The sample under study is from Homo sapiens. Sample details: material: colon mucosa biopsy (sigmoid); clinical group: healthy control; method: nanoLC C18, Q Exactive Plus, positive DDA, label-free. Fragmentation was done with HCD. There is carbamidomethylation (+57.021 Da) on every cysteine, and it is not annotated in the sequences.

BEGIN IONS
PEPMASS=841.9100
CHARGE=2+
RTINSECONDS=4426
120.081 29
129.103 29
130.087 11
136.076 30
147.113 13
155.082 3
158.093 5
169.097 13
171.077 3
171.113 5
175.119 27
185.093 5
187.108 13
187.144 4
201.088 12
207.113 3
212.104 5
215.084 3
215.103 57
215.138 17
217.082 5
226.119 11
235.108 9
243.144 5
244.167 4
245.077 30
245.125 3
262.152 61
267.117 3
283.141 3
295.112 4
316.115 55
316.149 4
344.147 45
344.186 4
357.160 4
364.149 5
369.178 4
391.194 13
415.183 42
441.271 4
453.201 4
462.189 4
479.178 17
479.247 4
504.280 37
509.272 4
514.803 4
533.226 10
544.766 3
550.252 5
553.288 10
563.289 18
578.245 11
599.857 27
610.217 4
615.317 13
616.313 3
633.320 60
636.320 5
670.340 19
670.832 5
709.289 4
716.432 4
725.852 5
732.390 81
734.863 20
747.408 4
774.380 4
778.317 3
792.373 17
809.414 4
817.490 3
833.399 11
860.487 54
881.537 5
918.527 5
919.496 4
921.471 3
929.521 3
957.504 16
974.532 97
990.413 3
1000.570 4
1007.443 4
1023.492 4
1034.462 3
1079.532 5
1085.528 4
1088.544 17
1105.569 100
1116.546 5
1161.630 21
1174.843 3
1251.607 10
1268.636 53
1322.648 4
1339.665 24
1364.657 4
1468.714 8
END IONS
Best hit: VDEAYMNKVELESR
Probability correct: 99%
PTMs: none
Chemical formula: C71H115N19O26S
Monoisotopic mass: 1681.7981 Da
Mass error: +4.3 ppm
Bonds covered: 13 of 13
Source protein: Keratin, type II cytoskeletal 8 (KRT8, P05787)
Location: 200-213
Organism: Homo sapiens
Precursor neutral mass: 1681.805 Da
Marked peaks: 136.08 is imm Y, 158.09 is y1-NH3, 175.12 is y1, 187.11 is a2, 201.09 is internal-EA, 207.11 is internal-AY-CO, 215.10 is b2, 217.08 is internal-ES, 235.11 is internal-AY, 243.14 is internal-NK, 245.08 is internal-DE, 245.13 is y2-NH3, 262.15 is y2, 267.12 is internal-YM-CO, 295.11 is internal-YM, 316.12 is internal-DEA, 316.15 is a3, 344.15 is b3, 364.15 is internal-EAY, 391.19 is y3, 415.18 is b4, 479.18 is internal-DEAY, 504.28 is y4, 550.25 is a5, 553.29 is y9++, 578.25 is b5, 615.32 is y5-H2O, 633.32 is y5, 670.34 is y11++, 709.29 is b6, 725.85 is y12-H2O++, 732.39 is y6, 734.86 is y12++, 792.37 is y13++, 833.40 is prec-NH3++, 860.49 is y7, 957.50 is y8-NH3, 974.53 is y8, 1088.54 is y9-NH3, 1105.57 is y9, 1251.61 is y10-NH3, 1268.64 is y10, 1322.65 is y11-NH3, 1339.67 is y11, 1468.71 is y12